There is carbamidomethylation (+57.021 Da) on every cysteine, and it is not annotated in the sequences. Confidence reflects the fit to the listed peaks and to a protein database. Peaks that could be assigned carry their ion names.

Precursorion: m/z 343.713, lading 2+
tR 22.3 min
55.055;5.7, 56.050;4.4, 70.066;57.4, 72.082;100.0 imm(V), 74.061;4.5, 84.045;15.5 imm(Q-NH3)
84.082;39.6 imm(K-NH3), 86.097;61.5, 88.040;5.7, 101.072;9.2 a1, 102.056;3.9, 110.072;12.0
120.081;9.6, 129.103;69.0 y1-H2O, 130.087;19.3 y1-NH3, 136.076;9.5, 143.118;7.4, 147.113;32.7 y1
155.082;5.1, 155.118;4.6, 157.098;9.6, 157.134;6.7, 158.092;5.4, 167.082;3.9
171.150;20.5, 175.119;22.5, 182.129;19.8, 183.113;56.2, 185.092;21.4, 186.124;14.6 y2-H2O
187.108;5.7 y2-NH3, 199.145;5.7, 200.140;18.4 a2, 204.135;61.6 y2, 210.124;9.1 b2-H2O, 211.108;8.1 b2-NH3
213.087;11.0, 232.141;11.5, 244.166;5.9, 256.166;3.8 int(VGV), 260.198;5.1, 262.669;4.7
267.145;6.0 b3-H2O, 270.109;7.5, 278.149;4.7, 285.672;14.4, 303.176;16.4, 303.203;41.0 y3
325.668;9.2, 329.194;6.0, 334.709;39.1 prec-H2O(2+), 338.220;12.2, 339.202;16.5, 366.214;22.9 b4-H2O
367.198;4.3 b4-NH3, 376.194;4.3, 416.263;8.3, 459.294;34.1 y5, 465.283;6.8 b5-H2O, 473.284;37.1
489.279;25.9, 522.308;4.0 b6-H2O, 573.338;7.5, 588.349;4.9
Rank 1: QVGVVGK (confidence 0.99)
Modified residues: none
Elemental formula: C30H55N9O9
Theoretical neutral mass: 685.4123 Da
Matched intensity: 49%
Precursor neutral mass: 685.411 Da
Order taken from the database: Q1-V2, G3-V4

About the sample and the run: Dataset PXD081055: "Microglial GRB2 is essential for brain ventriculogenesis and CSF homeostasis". This one is from Mus musculus. Cleavage enzyme: trypsin. Mass spectrometer Q Exactive Plus, fragmentation HCD.